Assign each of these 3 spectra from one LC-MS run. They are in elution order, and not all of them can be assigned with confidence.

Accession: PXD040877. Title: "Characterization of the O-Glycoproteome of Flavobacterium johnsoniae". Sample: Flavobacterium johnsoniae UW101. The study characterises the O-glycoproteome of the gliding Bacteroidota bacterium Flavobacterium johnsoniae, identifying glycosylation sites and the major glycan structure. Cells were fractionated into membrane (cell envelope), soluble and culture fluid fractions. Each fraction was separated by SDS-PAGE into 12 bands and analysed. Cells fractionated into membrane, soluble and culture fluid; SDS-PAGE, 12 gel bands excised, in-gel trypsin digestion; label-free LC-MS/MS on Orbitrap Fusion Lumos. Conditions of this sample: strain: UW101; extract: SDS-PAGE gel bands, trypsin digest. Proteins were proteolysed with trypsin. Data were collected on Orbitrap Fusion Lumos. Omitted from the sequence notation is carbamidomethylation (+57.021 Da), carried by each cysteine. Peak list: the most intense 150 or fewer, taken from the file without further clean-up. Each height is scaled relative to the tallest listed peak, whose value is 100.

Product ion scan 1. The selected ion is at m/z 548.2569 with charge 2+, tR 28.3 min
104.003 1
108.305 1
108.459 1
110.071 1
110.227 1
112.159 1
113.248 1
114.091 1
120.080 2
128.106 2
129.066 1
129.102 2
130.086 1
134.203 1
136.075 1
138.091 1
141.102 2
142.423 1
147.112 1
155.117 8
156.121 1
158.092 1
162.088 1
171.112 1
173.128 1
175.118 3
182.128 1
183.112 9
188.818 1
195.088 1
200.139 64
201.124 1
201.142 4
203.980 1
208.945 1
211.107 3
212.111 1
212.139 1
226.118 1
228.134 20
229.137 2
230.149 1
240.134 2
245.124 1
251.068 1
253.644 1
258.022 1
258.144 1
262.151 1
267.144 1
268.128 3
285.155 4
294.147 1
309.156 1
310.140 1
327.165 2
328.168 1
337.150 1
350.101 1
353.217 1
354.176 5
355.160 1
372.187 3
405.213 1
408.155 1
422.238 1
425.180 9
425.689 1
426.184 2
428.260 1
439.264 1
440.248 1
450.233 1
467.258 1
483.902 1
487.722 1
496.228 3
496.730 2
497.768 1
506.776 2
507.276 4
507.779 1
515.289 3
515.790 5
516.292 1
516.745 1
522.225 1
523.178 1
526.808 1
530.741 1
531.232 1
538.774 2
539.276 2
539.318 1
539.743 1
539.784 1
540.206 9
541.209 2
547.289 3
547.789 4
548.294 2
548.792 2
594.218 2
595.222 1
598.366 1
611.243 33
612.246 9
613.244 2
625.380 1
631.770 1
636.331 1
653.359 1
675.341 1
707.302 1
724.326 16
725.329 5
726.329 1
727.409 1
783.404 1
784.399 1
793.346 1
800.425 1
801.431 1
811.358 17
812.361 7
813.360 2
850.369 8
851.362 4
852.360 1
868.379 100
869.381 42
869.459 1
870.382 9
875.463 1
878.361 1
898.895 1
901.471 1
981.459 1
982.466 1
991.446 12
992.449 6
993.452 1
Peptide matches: {"NLGSIADM[+31.9898]SR": "90%"}
Peak assignments: 158.092 is y1-NH3, 171.112 is internal-LG, 173.128 is internal-SI-CO, 175.118 is y1, 183.112 is internal-SI-H2O, 200.139 is a2, 201.124 is internal-SI, 201.142 is a2 13C, 211.107 is b2-NH3, 212.111 is b2-NH3 13C, 228.134 is b2, 229.137 is b2 13C, 240.134 is internal-LGS-H2O, 245.124 is y2-NH3, 251.068 is internal-M[+31.9898]S, 258.144 is internal-LGS, 262.151 is y2, 267.144 is b3-H2O, 268.128 is b3-NH3, 285.155 is b3, 350.101 is internal-ADM[+31.9898], 354.176 is b4-H2O, 355.160 is b4-NH3, 372.187 is b4, 408.155 is y3-NH3, 425.180 is y3, 425.689 is y8-H2O^2, 426.184 is y3 13C, 467.258 is b5-H2O, 523.178 is y4-NH3, 539.276 is b6-NH3, 539.743 is precursor-NH3^2, 540.206 is y4, 541.209 is y4 13C, 594.218 is y5-NH3, 595.222 is y5-NH3 13C, 611.243 is y5, 612.246 is y5 13C, 613.244 is y5 13C2, 707.302 is y6-NH3, 724.326 is y6, 725.329 is y6 13C, 726.329 is y6 13C2, 793.346 is y7-H2O, 811.358 is y7, 812.361 is y7 13C, 813.360 is y7 13C2, 850.369 is y8-H2O, 868.379 is y8, 869.381 is y8 13C, 870.382 is y8 13C2, 981.459 is y9, 982.466 is y9 13C

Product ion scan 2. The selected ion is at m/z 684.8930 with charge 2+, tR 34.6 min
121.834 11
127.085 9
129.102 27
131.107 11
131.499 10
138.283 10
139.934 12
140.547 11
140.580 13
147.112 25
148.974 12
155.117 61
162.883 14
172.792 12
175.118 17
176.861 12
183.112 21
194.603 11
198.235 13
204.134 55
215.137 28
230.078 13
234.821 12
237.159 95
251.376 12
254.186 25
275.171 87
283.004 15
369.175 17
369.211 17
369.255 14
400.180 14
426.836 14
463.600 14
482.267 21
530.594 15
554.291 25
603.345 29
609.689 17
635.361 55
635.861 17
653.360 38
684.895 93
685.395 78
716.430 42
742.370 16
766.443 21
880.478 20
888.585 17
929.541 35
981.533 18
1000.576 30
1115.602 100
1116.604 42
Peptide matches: {"[+26.0157]-VKDANVINTIAGK": "85%", "anything else": "15%"}
Peak assignments: 129.102 is y1-H2O, 147.112 is y1, 204.134 is y2, 215.137 is internal-TI, 237.159 is b2-NH3, 254.186 is b2, 275.171 is y3, 369.211 is b3, 400.180 is internal-DANV, 482.267 is b9-H2O^2, 554.291 is b5, 603.345 is y6, 653.360 is b6, 684.895 is precursor^2, 685.395 is precursor^2 13C, 716.430 is y7, 766.443 is b7, 880.478 is b8, 929.541 is y9, 981.533 is b9, 1000.576 is y10, 1115.602 is y11, 1116.604 is y11 13C

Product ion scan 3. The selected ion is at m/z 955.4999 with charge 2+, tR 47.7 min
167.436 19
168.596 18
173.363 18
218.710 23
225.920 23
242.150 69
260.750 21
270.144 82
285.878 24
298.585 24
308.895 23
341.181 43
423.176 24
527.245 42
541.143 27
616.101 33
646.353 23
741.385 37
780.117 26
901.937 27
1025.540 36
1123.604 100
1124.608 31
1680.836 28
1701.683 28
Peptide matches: {"[+42.0106]-NIAADLFPTALTHNEIK": "35%", "anything else": "65%"}
Peak assignments: 242.150 is a2, 270.144 is b2, 341.181 is b3, 527.245 is b5, 741.385 is y6, 1123.604 is y10, 1124.608 is y10 13C